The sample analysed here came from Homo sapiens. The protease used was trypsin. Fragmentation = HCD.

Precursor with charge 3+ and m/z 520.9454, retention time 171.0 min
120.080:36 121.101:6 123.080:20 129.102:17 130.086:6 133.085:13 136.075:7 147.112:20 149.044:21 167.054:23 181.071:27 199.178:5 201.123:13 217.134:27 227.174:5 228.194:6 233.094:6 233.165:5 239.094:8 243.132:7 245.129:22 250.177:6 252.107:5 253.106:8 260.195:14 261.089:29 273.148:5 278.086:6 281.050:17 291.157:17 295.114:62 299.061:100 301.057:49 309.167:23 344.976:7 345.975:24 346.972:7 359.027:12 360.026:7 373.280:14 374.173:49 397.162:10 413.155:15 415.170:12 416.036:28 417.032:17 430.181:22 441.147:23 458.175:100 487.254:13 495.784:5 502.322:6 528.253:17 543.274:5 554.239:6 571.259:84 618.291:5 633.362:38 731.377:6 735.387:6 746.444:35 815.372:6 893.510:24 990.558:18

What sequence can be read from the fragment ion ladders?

Precursor at m/z 520.9454 and 3+, hence neutral mass 1559.814 Da.

y-ion series, C-terminus onward, starting at 19.018 (water plus a proton):
y1 147.112: +128.094 = K
y2 260.195: +113.083 = L/I
y3 373.280: +113.085 = L/I
y4 502.322: +129.042 = E
y5 633.362: +131.040 = M
y6 746.444: +113.082 = L/I
y7 893.510: +147.066 = F
y8 990.558: +97.048 = P
From the last y ion to the intact peptide (MH+): 570.26 = a gap that this step does not resolve

b fragments, read from the N-terminus, starting with one proton (1.007):
b1 181.071: +180.064 = H with the terminal +43.01
b2 295.114: +114.043 = N
b3 458.175: +163.061 = Y
b4 571.259: +113.084 = L/I
b6 815.372: +244.113 = maybe F + P, or L/I + M; order not shown

Matched to (+43.01)-HNYLPFIMELLK, 1559.817 Da calc. The ladders do not distinguish L from I.

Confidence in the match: 99%
Explained peaks: 120.080 [Imm-F], 129.102 [y(1)-H2O], 130.086 [y(1)-NH3], 136.075 [Imm-Y], 147.112 [y(1)], 181.071 [b(1)], 199.178 [int LL-CO], 217.134 [int PF-CO], 227.174 [int LL], 233.094 [int ME-CO], 243.132 [int EL], 245.129 [int PF], 260.195 [y(2)], 261.089 [int ME], 278.086 [b(2)-NH3], 295.114 [b(2)], 373.280 [y(3)], 374.173 [int IME], 430.181 [a(3)], 441.147 [b(3)-NH3], 458.175 [b(3)], 487.254 [int IMEL], 495.784 [y(8)^2], 502.322 [y(4)], 554.239 [b(4)-NH3], 571.259 [b(4)], 618.291 [int PFIME], 633.362 [y(5)], 731.377 [int PFIMEL], 746.444 [y(6)], 815.372 [b(6)], 893.510 [y(7)], 990.558 [y(8)]